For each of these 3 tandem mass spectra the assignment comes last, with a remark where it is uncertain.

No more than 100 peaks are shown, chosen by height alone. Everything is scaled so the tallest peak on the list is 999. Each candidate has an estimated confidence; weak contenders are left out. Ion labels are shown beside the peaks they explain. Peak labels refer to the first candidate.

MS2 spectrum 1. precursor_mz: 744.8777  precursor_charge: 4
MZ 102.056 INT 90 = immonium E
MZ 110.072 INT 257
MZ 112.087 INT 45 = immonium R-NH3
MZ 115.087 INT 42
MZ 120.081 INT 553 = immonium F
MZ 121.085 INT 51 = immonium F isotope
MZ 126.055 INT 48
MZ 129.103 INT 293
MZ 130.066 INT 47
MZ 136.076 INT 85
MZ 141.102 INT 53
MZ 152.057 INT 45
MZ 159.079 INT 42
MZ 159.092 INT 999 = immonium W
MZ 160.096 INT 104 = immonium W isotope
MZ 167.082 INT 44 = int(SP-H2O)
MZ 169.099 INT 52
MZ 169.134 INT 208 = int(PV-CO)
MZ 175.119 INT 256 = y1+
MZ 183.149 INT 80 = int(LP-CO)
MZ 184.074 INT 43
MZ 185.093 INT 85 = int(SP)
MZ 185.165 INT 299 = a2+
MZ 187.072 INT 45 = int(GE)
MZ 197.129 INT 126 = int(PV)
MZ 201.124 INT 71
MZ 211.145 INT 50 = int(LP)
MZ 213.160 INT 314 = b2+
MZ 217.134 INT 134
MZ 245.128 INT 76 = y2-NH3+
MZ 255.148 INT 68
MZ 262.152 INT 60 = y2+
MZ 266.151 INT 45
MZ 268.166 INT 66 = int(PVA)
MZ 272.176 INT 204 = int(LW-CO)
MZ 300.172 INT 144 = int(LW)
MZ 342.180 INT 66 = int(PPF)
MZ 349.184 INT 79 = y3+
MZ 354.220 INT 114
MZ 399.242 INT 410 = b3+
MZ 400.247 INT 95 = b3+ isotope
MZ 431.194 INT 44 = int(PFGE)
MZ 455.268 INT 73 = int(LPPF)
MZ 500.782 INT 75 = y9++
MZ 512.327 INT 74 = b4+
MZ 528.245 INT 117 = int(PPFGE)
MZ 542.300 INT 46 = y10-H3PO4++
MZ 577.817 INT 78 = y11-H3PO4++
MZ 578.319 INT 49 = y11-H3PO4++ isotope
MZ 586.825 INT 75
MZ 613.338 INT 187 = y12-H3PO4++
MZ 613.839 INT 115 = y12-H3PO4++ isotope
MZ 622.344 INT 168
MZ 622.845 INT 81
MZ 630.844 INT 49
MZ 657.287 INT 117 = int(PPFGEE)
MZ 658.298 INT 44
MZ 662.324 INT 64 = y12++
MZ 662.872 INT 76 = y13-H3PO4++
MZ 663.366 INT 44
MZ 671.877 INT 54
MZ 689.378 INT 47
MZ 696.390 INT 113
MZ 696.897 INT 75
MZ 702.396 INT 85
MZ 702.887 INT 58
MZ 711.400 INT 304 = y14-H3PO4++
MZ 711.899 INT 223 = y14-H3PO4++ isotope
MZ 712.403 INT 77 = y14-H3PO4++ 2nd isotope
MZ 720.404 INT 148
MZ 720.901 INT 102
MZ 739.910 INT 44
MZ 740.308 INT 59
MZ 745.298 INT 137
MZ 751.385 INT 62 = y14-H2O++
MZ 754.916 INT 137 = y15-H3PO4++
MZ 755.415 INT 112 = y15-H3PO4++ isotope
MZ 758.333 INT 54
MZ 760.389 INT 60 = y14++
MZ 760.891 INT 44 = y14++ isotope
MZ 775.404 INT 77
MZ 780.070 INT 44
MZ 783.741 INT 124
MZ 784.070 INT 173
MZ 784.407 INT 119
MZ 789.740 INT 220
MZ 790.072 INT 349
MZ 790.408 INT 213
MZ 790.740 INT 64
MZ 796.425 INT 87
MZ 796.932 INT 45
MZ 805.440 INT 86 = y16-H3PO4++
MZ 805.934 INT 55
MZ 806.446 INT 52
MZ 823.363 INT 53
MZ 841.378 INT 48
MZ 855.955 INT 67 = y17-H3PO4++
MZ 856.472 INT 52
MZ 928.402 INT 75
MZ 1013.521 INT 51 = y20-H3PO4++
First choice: VLWLPPFGEETTSPVAAT(+79.97)PIRPSTSSR - 0.90; VLWLPPFGEETTSPVAATPIRPS(+79.97)TSSR - 0.05
Molecular formula: C131H207N34O43P; Organism: Neurospora crassa; Stretches of unproven order: V1-L2, P5-S13, P14-V15, A16-T18, P19-T24

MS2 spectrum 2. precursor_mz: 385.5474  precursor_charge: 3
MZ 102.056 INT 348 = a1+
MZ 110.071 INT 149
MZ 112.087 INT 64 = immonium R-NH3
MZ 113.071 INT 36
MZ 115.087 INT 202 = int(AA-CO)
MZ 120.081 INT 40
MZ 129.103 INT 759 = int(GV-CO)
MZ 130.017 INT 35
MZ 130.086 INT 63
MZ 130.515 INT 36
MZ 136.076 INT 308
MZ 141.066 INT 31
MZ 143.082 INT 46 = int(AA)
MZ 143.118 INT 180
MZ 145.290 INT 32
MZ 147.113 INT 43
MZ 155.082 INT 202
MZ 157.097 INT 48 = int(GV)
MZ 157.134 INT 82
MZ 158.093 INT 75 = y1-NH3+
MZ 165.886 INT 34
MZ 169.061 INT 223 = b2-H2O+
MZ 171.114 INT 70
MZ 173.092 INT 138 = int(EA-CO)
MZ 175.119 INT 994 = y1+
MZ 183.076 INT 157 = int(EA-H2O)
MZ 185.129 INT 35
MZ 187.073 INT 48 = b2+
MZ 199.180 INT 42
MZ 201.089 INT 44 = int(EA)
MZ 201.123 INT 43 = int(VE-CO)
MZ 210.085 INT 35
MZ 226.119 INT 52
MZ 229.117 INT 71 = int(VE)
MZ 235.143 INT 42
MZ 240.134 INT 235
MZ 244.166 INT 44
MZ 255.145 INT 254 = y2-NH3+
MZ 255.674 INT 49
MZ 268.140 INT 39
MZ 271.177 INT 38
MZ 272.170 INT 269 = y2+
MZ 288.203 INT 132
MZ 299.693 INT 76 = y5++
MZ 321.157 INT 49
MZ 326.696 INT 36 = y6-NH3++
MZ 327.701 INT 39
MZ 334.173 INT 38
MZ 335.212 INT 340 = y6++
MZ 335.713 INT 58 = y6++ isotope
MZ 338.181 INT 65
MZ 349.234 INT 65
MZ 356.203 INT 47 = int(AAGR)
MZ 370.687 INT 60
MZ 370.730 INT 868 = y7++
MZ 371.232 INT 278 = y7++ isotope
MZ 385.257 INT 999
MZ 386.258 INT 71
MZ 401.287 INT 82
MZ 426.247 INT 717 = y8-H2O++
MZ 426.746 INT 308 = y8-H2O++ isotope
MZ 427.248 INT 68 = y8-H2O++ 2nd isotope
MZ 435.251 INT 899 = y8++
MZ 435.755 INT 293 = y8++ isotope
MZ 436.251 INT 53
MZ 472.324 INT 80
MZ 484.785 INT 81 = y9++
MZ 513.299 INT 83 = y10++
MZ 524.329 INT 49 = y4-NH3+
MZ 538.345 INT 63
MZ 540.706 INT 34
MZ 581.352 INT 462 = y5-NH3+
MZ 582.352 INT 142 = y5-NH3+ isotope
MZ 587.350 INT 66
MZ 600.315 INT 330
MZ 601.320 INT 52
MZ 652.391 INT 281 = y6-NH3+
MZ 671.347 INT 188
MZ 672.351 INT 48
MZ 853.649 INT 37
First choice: EGVEAAGRLPR - 0.99
Molecular formula: C48H83N17O16; Organism: Neurospora crassa; Stretches of unproven order: G7-L9

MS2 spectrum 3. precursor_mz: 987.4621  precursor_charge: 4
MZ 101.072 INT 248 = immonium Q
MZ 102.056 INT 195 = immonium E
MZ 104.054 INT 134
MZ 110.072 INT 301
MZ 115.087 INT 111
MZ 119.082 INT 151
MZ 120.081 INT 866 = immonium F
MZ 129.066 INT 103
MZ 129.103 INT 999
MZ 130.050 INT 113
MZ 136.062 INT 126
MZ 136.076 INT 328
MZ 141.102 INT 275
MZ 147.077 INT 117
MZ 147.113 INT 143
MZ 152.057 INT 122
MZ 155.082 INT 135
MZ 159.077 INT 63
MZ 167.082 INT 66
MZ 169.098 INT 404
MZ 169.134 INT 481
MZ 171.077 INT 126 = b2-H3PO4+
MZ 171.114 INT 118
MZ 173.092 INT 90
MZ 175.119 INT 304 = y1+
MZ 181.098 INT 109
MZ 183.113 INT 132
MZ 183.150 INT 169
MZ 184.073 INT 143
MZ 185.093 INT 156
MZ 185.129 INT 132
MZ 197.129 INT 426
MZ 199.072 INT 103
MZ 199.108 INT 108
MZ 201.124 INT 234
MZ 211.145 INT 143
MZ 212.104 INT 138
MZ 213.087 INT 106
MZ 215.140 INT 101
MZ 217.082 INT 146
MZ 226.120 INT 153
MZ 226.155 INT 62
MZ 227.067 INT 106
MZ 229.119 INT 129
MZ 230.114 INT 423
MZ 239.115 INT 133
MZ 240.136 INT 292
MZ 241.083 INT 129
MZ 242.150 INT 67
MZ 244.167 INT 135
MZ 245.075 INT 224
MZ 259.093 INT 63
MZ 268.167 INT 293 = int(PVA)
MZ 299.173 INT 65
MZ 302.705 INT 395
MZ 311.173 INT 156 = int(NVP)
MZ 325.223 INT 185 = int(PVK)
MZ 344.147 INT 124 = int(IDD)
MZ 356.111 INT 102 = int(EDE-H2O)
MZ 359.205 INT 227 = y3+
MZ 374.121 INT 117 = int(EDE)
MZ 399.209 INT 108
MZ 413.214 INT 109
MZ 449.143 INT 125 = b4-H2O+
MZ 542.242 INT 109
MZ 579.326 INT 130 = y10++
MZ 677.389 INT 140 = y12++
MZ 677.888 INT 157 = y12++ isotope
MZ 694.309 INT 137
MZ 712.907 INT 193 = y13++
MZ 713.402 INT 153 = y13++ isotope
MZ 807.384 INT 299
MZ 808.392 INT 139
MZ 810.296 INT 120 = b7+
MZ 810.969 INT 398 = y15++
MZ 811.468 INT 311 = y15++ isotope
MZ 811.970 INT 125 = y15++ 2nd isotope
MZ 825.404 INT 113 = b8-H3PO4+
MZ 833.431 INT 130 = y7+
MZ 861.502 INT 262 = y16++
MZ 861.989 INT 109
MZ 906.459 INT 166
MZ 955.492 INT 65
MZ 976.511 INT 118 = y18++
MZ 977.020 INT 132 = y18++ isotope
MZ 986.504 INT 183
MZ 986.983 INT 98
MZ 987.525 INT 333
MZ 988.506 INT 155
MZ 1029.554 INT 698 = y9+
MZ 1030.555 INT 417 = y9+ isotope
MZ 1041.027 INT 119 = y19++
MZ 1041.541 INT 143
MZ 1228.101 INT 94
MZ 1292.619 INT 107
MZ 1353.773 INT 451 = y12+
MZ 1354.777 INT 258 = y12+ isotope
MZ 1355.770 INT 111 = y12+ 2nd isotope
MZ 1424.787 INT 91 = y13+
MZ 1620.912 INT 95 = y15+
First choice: TS(+79.97)PTIDDIVTQLEDEEEDDTPVAPVKPVFNNVPSR - 0.75; T(+79.97)SPTIDDIVTQLEDEEEDDTPVAPVKPVFNNVPSR - 0.10
Organism: Neurospora crassa

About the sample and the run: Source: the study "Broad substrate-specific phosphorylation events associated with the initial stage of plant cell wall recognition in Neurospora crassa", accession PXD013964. Organism(s): Neurospora crassa. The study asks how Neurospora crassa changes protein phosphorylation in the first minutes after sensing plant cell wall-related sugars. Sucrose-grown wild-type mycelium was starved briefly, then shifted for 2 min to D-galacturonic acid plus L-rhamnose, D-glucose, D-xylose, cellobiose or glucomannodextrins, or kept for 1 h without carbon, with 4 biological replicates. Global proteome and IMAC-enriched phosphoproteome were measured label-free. Protease for the digest: trypsin. MS used: Q Exactive.